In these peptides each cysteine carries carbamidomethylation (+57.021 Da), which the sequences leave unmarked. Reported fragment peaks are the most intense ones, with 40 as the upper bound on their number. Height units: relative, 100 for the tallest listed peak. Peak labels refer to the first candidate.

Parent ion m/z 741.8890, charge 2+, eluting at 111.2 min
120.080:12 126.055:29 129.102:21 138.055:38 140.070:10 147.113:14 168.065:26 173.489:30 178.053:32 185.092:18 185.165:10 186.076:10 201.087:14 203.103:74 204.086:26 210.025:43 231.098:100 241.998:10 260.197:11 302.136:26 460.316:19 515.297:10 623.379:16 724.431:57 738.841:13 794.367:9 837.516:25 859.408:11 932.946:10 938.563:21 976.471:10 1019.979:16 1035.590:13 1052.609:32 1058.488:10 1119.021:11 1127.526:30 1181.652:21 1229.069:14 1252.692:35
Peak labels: 231.098: b(2)+ | 203.103: a(2)+ | 724.431: y(6)+ | 1252.692: y(11)+ | 1052.609: y(9)+ | 302.136: b(3)+ | 837.516: y(7)+ | 1181.652: y(10)+ | 938.563: y(8)+ | 129.102: y(1)-H2O+ | 460.316: y(4)+ | 623.379: y(5)+ | 201.087: int(EA) | 147.113: y(1)+ | 1035.590: y(9)-NH3+ | 260.197: y(2)+
Rank 1: TEAENTITYSLLK, very high
Formula: C65H107N15O24; Monoisotopic mass: 1481.7613 Da; Mass error: +1.4 ppm; Share of listed intensity explained: 53%; Backbone bonds with an ion: 10 of 12; Order not fixed by the main ion series: T1-E2, S10-L11

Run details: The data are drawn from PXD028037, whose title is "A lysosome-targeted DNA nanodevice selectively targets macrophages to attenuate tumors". In terms of species, the sample is from Mus musculus. Peptides were generated by digestion with trypsin. Tandem mass spectra were obtained on Orbitrap Fusion Lumos by means of HCD fragmentation.